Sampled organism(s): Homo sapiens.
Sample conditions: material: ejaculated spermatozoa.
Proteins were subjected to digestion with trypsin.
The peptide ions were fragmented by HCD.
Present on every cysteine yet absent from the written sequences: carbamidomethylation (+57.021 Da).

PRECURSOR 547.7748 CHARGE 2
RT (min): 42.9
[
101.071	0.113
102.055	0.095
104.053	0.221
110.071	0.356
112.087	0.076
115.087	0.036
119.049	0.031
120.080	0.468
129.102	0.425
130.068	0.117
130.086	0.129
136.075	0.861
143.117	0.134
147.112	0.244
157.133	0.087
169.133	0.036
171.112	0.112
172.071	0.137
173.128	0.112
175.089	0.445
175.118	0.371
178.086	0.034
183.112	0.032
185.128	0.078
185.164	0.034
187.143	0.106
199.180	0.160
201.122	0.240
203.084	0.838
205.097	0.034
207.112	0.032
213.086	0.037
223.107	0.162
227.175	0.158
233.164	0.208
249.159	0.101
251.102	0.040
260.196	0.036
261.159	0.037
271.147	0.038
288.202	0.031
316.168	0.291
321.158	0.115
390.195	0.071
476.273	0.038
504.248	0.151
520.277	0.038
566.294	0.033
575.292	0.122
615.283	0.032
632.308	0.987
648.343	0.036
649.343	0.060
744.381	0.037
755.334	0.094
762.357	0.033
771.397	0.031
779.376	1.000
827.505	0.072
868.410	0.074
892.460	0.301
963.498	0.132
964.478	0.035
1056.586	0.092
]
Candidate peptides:
1. MALFGANTNR: 0.99
PTMs: none
Formula: C46H75N15O14S
Matched intensity: 55%
From protein: V-type proton ATPase subunit E 2 (ATP6V1E2, Q96A05)
Location: 213-222
Assignments: 104.053 immonium M, 112.087 immonium R-NH3, 120.080 immonium F, 157.133 int AL-CO, 175.089 a2, 175.118 y1, 185.128 int AL, 203.084 b2, 205.097 int FG, 233.164 int LF-CO, 261.159 int LF, 316.168 b3, 390.195 y7++, 504.248 y4, 575.292 y5, 615.283 y6-NH3, 632.308 y6, 762.357 y7-NH3, 779.376 y7, 892.460 y8, 963.498 y9